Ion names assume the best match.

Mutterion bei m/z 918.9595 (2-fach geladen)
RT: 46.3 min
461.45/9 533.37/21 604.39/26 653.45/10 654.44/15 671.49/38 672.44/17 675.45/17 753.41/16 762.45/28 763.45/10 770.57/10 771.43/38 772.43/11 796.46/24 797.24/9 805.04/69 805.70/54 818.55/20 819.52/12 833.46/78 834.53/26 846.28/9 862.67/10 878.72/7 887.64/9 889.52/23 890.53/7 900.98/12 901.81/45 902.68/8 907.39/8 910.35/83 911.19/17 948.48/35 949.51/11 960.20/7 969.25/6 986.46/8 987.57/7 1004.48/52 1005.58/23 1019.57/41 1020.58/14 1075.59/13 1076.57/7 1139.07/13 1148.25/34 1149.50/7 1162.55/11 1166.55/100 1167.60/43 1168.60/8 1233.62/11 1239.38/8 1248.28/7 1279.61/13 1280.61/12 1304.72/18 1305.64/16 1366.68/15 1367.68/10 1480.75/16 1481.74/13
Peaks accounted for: 533.37 y5+, 604.39 y6+ +A, 675.45 y7+ +A, 762.45 y8+ +S, 833.46 y9+ +A, 948.48 y10+ +D, 1019.57 y11+ +A, 1166.55 y12+ +F, 1279.61 y13+ +I, 1366.68 y14+ +S, 1480.75 y15+ +N, 805.04 y16++ +K, 862.67 y17++ +D, 671.49 b6+, 818.55 b7+ +F, 889.52 b8+ +A, 1004.48 b9+ +D, 1075.59 b10+ +A, 1162.55 b11+ +S, 1233.62 b12+ +A, 1304.72 b13+ +A, 1149.50 y12-NH3+, 653.45 b6-H2O+, 654.44 b6-NH3+, 986.46 b9-H2O+, 910.35 p-H2O++, 672.44 b6+ isotope, 763.45 y8+ isotope, 819.52 b7+ isotope, 834.53 y9+ isotope, 890.53 b8+ isotope, 949.51 y10+ isotope, 1005.58 b9+ isotope, 1020.58 y11+ isotope, 1076.57 b10+ isotope, 1167.60 y12+ isotope, 1280.61 y13+ isotope, 1305.64 b13+ isotope, 1367.68 y14+ isotope, 1481.74 y15+ isotope
Possible sequences: {"IDKNSIFADASAAGNQSK": "99%"}
Elemental formula: C77H125N23O29 | Monoisotopic mass: 1835.9014 Da | Bonds covered: 13 of 17 | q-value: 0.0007 | From protein: Sec translocon accessory complex subunit YajC (yajC, A0A0P0FGI8) | Position in protein: 88-105 | Protein's organism: Bacteroides thetaiotaomicron | Precursor neutral mass: 1835.904 Da | Order not shown by the fragments: G14-K18

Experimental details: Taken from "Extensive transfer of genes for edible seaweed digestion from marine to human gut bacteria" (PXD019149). The material is from Bacteroides thetaiotaomicron. Sample details: strain: 3731. The peptides come from proteins digested with trypsin. Recorded with CID fragmentation (instrument: LTQ Orbitrap Classic). Low-resolution MS/MS; allow 0.5 m/z on fragment masses.